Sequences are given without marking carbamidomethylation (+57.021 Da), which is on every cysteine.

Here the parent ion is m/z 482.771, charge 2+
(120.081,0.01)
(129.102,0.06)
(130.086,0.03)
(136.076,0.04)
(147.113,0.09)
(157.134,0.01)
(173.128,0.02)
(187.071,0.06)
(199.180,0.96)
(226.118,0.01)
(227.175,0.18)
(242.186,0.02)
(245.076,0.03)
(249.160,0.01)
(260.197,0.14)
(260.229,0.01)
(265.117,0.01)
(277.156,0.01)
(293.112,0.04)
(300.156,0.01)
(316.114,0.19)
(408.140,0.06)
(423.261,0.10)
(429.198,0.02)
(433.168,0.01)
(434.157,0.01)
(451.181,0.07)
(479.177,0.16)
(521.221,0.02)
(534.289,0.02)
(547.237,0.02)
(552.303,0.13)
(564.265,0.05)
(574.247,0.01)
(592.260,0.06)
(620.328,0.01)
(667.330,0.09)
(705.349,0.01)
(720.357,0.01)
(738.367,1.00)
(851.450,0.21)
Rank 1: LIADEYLK
Assignment confidence: 99%
Modified residues: none
Formula: C45H73N9O14
Monoisotopic mass: 963.5277 Da
Matched intensity: 92%
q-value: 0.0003
Protein: Carboxylic ester hydrolase (ces3, A0A8P4KE00)
Residues: 415-422
Species: Dicentrarchus labrax
Measured neutral mass: 963.527 Da
Identified fragments: 129.102 [y1-H2O], 130.086 [y1-NH3], 136.076 [immonium Y], 147.113 [y1], 187.071 [int AD], 199.180 [a2], 227.175 [b2], 242.186 [y2-H2O], 245.076 [int DE], 249.160 [int YL-CO], 260.197 [y2], 265.117 [int EY-CO], 277.156 [int YL], 293.112 [int EY], 300.156 [int IAD], 316.114 [int ADE], 408.140 [int DEY], 423.261 [y3], 429.198 [int IADE], 479.177 [int ADEY], 521.221 [int DEYL], 534.289 [y4-H2O], 552.303 [y4], 667.330 [y5], 705.349 [b6], 720.357 [y6-H2O], 738.367 [y6], 851.450 [y7]

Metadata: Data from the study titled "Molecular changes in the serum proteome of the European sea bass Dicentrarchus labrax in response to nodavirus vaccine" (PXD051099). Species of origin: Dicentrarchus labrax. The study characterises the serum proteome of European sea bass by shotgun proteomics and compares serum from fish vaccinated against red-spotted grouper nervous necrosis nodavirus (RGNNV) with serum from unvaccinated fish. Conditions of this sample: material: blood serum. Proteins were proteolysed with trypsin. Analysis was carried out on Orbitrap Exploris 480.